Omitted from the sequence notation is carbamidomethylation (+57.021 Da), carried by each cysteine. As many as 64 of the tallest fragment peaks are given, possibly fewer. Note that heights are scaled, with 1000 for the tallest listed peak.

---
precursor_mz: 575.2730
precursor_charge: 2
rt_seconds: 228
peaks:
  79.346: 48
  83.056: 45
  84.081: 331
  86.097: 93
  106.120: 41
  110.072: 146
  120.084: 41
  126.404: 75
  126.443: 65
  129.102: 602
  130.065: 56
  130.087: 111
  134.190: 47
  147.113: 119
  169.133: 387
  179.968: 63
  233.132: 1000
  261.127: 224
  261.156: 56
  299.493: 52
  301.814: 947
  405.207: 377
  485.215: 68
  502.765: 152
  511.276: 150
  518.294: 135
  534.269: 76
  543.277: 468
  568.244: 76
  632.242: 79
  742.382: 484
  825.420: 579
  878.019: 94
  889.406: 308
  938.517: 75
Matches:
1) M[+15.9949]IM[+15.9949]SHLGSNK [99%]
Precursor error: -0.3 ppm
Matched intensity: 68%
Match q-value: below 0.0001
Species: Sordaria macrospora
Measured neutral mass: 1148.531 Da
Labelled peaks: 233.132 a2, 129.102 y1-H2O, 825.420 y8-CH4SO, 742.382 y7, 543.277 precursor-CH4SO^2, 405.207 y4, 84.081 imm K-NH3, 889.406 b8, 261.127 b2, 110.072 imm H, 518.294 y5, 147.113 y1, 130.087 y1-NH3, 86.097 imm L/I, 632.242 b5, 485.215 IM[+15.9949]SH internal, 261.156 y2

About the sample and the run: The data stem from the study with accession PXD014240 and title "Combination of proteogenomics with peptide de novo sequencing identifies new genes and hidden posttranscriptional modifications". Sample: Sordaria macrospora. Sample conditions: strain: R19027 (wild type); genotype: wild type; genome: PRJNA391581; material: mycelium; time: 7 days; medium: BMM liquid medium; method: trypsin digestion, pH 8. Protease used: trypsin.